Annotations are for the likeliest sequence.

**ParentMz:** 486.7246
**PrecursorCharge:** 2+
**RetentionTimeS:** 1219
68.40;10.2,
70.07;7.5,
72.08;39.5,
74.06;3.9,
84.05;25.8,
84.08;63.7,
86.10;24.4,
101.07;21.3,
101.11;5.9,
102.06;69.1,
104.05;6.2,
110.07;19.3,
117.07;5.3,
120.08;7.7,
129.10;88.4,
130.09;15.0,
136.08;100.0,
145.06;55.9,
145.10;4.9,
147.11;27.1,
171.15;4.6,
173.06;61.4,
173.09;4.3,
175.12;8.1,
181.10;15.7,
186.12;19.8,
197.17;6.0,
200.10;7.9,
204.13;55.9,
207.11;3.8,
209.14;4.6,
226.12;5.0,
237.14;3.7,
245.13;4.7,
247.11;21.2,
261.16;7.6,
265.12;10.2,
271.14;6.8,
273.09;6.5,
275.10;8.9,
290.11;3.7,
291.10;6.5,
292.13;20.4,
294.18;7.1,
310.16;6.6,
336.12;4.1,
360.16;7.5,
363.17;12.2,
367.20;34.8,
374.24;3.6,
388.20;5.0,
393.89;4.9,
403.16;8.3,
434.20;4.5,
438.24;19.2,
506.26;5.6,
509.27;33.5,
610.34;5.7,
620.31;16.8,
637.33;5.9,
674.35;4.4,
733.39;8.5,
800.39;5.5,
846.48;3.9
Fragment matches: 136.08 immonium Y; 129.10 y1-H2O+; 102.06 immonium E; 84.08 immonium K-NH3; 173.06 b1+; 204.13 y2+; 145.06 a1+; 367.20 y3+; 509.27 y5+; 147.11 y1+; 84.05 immonium E-H2O; 101.07 immonium Q; 292.13 internal AYG; 186.12 y2-H2O+; 438.24 y4+; 620.31 y6-NH3+; 130.09 y1-NH3+; 363.17 internal YQA; 271.14 internal QAA; 637.33 y6+; 101.11 immonium K; 800.39 y7+; 434.20 internal YQAA; 336.12 b2+
Likeliest peptide: [Carbamyl]-EYQAAYGK (prob. 99%)
Calculated mass: 971.4349 Da | Precursor mass error: -0.2 ppm | Protein: Annexin A3 (ANXA3, P12429) | Residues: 59-66

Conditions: Organism(s): Homo sapiens. The sample: material: lung tissue; clinical group: adjacent non-tumor lung; method: label-free LC-MS/MS, Q Exactive, basic reversed-phase fractionation; fraction: bRPLC fraction 09. Protease used: trypsin. The data were collected using HCD fragmentation.